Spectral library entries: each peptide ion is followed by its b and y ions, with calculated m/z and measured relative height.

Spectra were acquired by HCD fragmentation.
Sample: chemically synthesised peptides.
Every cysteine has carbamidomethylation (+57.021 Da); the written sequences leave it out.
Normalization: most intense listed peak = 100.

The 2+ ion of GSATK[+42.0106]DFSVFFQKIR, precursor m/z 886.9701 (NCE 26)
175.119 [21] y1+
288.203 [13] y2+
317.146 [12] b4+
416.298 [18] y3+
487.251 [10] b5+
544.357 [21] y4+
586.335 [3] y9++
602.278 [22] b6+
643.848 [4] y10++
691.425 [34] y5+
728.901 [25] y11++
749.346 [14] b7+
779.425 [70] y12++
814.943 [45] y13++
838.493 [62] y6+
858.459 [14] y14++
937.562 [36] y7+
1024.594 [81] y8+
1171.662 [73] y9+
1286.689 [100] y10+
1357.642 [4] b12+
1456.795 [27] y11+
1557.842 [10] y12+
1598.821 [6] b14+

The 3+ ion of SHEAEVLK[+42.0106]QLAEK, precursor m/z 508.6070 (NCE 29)
147.113 [15] y1+
225.098 [13] b2+
276.155 [11] y2+
277.614 [1] b5++
294.671 [1] y5++
327.148 [1] b6++
347.193 [27] y3+
354.141 [15] b3+
379.724 [16] y6++
425.178 [12] b4+
436.266 [23] y7++
460.277 [29] y4+
468.743 [12] b8++
532.772 [4] b9++
554.221 [76] b5+
588.335 [53] y5+
653.289 [100] b6+
758.441 [84] y6+
766.373 [44] b7+
871.525 [27] y7+
936.479 [9] b8+
970.593 [1] y8+
1064.537 [6] b9+

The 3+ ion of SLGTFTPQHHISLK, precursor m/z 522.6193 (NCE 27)
147.113 [2] y1+
201.123 [19] b2+
258.145 [3] b3+
347.229 [5] y3+
460.313 [1] y4+
480.275 [14] y8++
530.799 [9] y9++
553.773 [2] b10++
597.372 [3] y5+
604.333 [10] y10++
610.315 [2] b11++
654.857 [6] y11++
683.367 [100] y12++
734.431 [3] y6+
739.909 [2] y13++
959.542 [15] y8+
1060.590 [2] y9+